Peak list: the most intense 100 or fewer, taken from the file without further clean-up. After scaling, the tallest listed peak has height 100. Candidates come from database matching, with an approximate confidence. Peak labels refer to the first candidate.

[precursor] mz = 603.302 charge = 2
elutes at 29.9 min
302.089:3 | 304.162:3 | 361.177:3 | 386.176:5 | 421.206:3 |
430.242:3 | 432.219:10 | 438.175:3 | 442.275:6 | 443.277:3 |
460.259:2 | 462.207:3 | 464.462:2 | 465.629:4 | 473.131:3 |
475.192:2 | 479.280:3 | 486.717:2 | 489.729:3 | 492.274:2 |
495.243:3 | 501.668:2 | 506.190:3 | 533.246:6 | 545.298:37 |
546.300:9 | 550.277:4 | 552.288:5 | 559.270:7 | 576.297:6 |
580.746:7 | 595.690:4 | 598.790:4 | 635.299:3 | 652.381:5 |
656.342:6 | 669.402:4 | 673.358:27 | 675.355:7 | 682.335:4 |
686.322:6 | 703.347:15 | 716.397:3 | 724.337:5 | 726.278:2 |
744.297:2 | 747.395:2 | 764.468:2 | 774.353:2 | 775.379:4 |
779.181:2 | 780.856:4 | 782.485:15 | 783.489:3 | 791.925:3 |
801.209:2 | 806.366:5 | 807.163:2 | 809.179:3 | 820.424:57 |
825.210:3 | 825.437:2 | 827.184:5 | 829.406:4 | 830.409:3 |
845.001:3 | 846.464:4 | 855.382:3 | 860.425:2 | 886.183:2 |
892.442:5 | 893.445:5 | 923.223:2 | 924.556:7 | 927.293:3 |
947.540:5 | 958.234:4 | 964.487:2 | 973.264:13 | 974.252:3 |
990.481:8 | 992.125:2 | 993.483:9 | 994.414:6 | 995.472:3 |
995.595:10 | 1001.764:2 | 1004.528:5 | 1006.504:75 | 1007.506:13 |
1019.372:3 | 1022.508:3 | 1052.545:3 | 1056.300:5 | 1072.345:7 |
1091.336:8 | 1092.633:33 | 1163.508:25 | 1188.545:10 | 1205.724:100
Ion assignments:
304.162: y2+
361.177: y3+
386.176: b3+
432.219: y4+
462.207: int(QWF)
495.243: y8-NH3++
533.246: b4+
545.298: y5+
546.300: y5+ M+1
559.270: y9-NH3++
656.342: y6-NH3+
673.358: y6+
820.424: y7+
1006.504: y8+
1007.506: y8+ M+1
Peptide matches: {"AQWFQLAGER": "99%"}
Modified residues: none; Calculated monoisotopic mass: 1204.5989 Da; Intensity explained: 34%; Bonds covered: 7 of 9; Precursor neutral mass: 1204.589 Da; Stretches of unproven order: A1-Q2, E9-R10
Apparently also in the isolation window: IPAAALQVPIGR [z=2] - y4+ 442.275, y6+ 669.402, y7+ 782.485, y9+ 924.556, y10+ 995.595

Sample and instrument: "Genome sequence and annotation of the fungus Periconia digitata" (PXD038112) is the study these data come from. Sample from Periconia digitata. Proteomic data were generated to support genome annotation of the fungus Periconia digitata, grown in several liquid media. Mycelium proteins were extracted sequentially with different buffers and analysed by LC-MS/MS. Sample details: strain: Y3 (CNCM I-4278); material: mycelium. The protease used was trypsin. MS instrument: timsTOF Pro.